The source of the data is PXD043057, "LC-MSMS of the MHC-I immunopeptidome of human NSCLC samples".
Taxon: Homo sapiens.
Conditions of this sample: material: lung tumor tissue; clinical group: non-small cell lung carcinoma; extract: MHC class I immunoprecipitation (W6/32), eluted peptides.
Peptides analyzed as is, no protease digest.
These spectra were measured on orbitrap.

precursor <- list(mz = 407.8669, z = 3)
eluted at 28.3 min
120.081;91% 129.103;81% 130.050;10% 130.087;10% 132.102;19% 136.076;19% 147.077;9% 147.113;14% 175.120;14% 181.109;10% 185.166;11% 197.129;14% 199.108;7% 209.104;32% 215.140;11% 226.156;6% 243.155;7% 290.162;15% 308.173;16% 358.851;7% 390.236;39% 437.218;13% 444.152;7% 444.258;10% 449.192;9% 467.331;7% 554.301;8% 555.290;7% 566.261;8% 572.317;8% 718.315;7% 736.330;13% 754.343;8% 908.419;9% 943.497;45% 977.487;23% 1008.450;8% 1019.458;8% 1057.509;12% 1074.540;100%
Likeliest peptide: HAVEETSHQAL [0.99]
Modified residues: none; Formula: C51H80N16O19; Monoisotopic mass: 1220.5786 Da; Mass error: +0.3 ppm; Explained intensity: 20%; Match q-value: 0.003; Protein match: Conserved oligomeric Golgi complex subunit 7 (COG7, P83436); Residues: 53-63; Protein's organism: Homo sapiens; Residues whose order the peaks leave open: H1-A2, H8-Q9
Fragment ions:
120.081;91%(unknown) 129.103;81%(unknown) 130.050;10%(unknown) 130.087;10%(unknown) 132.102;19%(y1+) 136.076;19%(unknown) 147.077;9%(unknown) 147.113;14%(unknown) 175.120;14%(unknown) 181.109;10%(a2+) 185.166;11%(unknown) 197.129;14%(unknown) 199.108;7%(unknown) 209.104;32%(b2+) 215.140;11%(unknown) 226.156;6%(unknown) 243.155;7%(unknown) 290.162;15%(b3-H2O+) 308.173;16%(b3+) 358.851;7%(unknown) 390.236;39%(unknown) 437.218;13%(b4+) 444.152;7%(unknown) 444.258;10%(unknown) 449.192;9%(unknown) 467.331;7%(unknown) 554.301;8%(unknown) 555.290;7%(y5+) 566.261;8%(b5+) 572.317;8%(unknown) 718.315;7%(unknown) 736.330;13%(b7-H2O+) 754.343;8%(b7+) 908.419;9%(unknown) 943.497;45%(unknown) 977.487;23%(unknown) 1008.450;8%(unknown) 1019.458;8%(b9+) 1057.509;12%(unknown) 1074.540;100%(unknown)